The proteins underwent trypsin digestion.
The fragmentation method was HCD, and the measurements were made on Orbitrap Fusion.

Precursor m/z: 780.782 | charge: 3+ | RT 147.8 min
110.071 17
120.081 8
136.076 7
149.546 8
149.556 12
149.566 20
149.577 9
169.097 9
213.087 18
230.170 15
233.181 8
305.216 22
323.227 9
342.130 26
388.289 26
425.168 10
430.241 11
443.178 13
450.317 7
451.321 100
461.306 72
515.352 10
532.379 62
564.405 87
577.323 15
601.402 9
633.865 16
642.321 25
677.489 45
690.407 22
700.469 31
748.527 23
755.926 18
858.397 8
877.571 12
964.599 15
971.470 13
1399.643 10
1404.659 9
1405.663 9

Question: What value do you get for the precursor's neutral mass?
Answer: 2339.324 Da, obtained as 3 × (m/z − 1.00728).

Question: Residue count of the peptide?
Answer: 16 residues.

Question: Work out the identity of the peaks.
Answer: 451.321 y1 +K[+304.2071], 564.405 y2 +L, 677.489 y3 +L, 748.527 y4 +A, 877.571 y5 +E, 964.599 y6 +S, 532.379 b2 +VK[+304.2071], 700.469 b4 +PA, 515.352 b2-NH3, 169.097 int(PA), 213.087 int(PD), 342.130 int(PDE), 443.178 int(PDET), 601.402 int(K[+304.2071]PA), 120.081 imm(F), 305.216 cleaved tag

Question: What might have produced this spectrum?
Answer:
#1 VK[+304.2071]PAPDETSFSEALLK[+304.2071]: secure, 99%

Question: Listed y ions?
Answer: y1, y2, y3, y4, y5 and y6.

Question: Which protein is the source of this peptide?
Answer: Interleukin enhancer-binding factor 2 (Ilf2, Q9CXY6), residues 44 to 59.

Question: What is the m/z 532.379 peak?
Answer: The ion observed at m/z 532.379 is b2. It represents the first 2 residues (VK), charge 1+.

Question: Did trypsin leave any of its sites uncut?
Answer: There are none.